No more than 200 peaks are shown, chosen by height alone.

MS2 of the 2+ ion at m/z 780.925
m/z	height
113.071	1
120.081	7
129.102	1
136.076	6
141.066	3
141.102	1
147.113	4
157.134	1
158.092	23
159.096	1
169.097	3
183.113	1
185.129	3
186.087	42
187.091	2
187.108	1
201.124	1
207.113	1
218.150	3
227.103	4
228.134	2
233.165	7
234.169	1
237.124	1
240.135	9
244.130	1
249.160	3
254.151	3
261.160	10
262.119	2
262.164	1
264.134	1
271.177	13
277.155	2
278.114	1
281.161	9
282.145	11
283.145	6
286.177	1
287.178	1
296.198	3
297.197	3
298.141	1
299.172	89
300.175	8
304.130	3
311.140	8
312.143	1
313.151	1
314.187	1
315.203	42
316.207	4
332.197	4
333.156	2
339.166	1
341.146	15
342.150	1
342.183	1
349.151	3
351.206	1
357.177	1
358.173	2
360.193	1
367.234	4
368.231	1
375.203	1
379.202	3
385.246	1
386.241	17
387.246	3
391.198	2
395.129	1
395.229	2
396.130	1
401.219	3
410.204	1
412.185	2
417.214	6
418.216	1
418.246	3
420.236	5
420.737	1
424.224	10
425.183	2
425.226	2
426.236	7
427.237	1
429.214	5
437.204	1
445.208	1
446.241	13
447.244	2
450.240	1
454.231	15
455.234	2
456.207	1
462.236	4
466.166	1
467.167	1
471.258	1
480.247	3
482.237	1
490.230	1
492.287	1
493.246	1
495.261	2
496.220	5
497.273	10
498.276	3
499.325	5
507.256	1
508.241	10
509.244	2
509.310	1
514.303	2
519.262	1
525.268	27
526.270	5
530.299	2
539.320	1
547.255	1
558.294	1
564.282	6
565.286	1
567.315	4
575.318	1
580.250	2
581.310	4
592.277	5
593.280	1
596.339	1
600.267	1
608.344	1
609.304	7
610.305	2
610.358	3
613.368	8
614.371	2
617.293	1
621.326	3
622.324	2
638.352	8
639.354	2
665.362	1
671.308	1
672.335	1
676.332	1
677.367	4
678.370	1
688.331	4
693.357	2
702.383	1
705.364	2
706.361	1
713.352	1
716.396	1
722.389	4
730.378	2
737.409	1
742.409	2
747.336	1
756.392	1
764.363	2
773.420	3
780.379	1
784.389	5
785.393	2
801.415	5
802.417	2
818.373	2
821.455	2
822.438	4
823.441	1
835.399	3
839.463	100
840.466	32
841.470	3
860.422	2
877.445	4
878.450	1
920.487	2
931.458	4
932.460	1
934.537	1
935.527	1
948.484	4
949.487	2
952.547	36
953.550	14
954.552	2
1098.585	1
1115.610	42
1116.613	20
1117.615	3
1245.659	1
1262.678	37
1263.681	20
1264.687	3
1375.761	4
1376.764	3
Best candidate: NALFYLPENLAPAK [very high, 99%]
PTMs: none; Calculated mass: 1559.8348 Da; Share of listed intensity explained: 79%; Cleavages seen: 12 of 13; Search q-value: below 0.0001; Residues the ladder does not order: N1-A2
Peaks accounted for:
- imm(F), 120.08
- y1-H2O, 129.10
- imm(Y), 136.08
- int(AP-CO), 141.10
- y1, 147.11
- int(AL-CO), 157.13
- a2, 158.09
- a2 13C, 159.10
- int(AP), 169.10
- int(AL), 185.13
- b2, 186.09
- b2 13C, 187.09
- y2-NH3, 201.12
- y2, 218.15
- int(PE), 227.10
- int(NL), 228.13
- int(LF-CO), 233.17
- int(LF-CO) 13C, 234.17
- int(APA), 240.14
- int(YL-CO), 249.16
- int(LF), 261.16
- int(LF) 13C, 262.16
- a3, 271.18
- int(YL), 277.16
- b3-H2O, 281.16
- b3-NH3, 282.15
- int(FY-CO), 283.15
- b3, 299.17
- b3 13C, 300.18
- int(FY), 311.14
- int(FY) 13C, 312.14
- y3, 315.20
- y3 13C, 316.21
- int(ALF), 332.20
- int(ENL-H2O), 339.17
- int(PEN), 341.15
- int(PEN) 13C, 342.15
- int(ENL), 357.18
- y4-H2O, 368.23
- y4, 386.24
- y4 13C, 387.25
- a4, 418.25
- y8++, 420.24
- y8++ 13C, 420.74
- int(LFY), 424.22
- int(LFY) 13C, 425.23
- b4-NH3, 429.21
- b4, 446.24
- b4 13C, 447.24
- int(LPEN), 454.23
- int(LPEN) 13C, 455.23
- int(ALFY), 495.26
- y5, 499.33
- int(PENLA), 525.27
- int(PENLA) 13C, 526.27
- a5, 581.31
- b5-NH3, 592.28
- b5-NH3 13C, 593.28
- y6-NH3, 596.34
- b5, 609.30
- b5 13C, 610.31
- y6, 613.37
- y6 13C, 614.37
- int(PENLAP), 622.32
- b6-NH3, 705.36
- b6-NH3 13C, 706.36
- b6, 722.39
- y7, 742.41
- y8-H2O, 821.46
- y8-NH3, 822.44
- y8-NH3 13C, 823.44
- y8, 839.46
- y8 13C, 840.47
- y8 13C2, 841.47
- a8, 920.49
- b8-NH3, 931.46
- b8-NH3 13C, 932.46
- y9-H2O, 934.54
- y9-NH3, 935.53
- b8, 948.48
- b8 13C, 949.49
- y9, 952.55
- y9 13C, 953.55
- y9 13C2, 954.55
- y10-NH3, 1098.59
- y10, 1115.61
- y10 13C, 1116.61
- y10 13C2, 1117.62
- y11-NH3, 1245.66
- y11, 1262.68
- y11 13C, 1263.68
- y11 13C2, 1264.69
- y12, 1375.76
- y12 13C, 1376.76

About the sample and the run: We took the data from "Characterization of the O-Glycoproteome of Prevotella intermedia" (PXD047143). The sample was obtained from Prevotella intermedia ATCC 25611 = DSM 20706. Sample conditions: strain: ATCC 25611. Proteolysis was carried out with trypsin. Mass spectrometer: Orbitrap Fusion Lumos.